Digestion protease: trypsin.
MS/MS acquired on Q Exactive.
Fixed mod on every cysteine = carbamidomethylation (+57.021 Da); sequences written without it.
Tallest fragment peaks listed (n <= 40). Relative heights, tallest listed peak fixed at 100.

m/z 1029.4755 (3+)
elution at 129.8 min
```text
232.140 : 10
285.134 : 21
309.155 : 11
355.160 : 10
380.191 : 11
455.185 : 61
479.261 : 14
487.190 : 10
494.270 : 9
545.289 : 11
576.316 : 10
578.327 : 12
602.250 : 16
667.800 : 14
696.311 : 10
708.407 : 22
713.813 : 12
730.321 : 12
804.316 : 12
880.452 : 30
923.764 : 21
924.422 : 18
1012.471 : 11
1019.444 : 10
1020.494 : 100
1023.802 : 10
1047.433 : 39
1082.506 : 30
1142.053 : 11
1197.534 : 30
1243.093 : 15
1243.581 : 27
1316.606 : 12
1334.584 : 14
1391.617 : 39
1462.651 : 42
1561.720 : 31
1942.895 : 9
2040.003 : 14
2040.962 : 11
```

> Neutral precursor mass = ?
Evaluating 3 × (m/z − 1.00728) gives 3085.405 Da.

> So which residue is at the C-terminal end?
R (arginine).

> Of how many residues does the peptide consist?
29 residues in total.

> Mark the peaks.
232.140 (y2 +GR) | 494.270 (y4 +YV) | 708.407 (y6 +TI) | 880.452 (y8 +GD) | 1082.506 (y10 +SD) | 1197.534 (y11 +D) | 1334.584 (y12 +H) | 667.800 (y12++) | 1391.617 (y13 +G) | 696.311 (y13++) | 1462.651 (y14 +A) | 1561.720 (y15 +V) | 1942.895 (y19) | 2040.003 (y20 +P) | 1020.494 (y20++) | 1142.053 (y23++ +GSV) | 1243.093 (y25++ +SN[+0.9840]) | 1316.606 (y26++ +F) | 923.764 (y27+++ +H) | 455.185 (b3 +WMH) | 602.250 (b4 +F) | 804.316 (b6 +SN[+0.9840]) | 1047.433 (b9 +GSV) | 713.813 (b13++) | 1019.444 (a9) | 1023.802 (p-NH3+++) | 285.134 (HF internal) | 309.155 (PPN internal) | 380.191 (PPNA internal) | 479.261 (PPNAV internal) | 487.190 (HFSN[+0.9840] internal) | 578.327 (PPNAVV internal)

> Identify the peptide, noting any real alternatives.
WMHFSN[+0.9840]GSVPPNAVVAGHDSDGDTIYVGR (98%)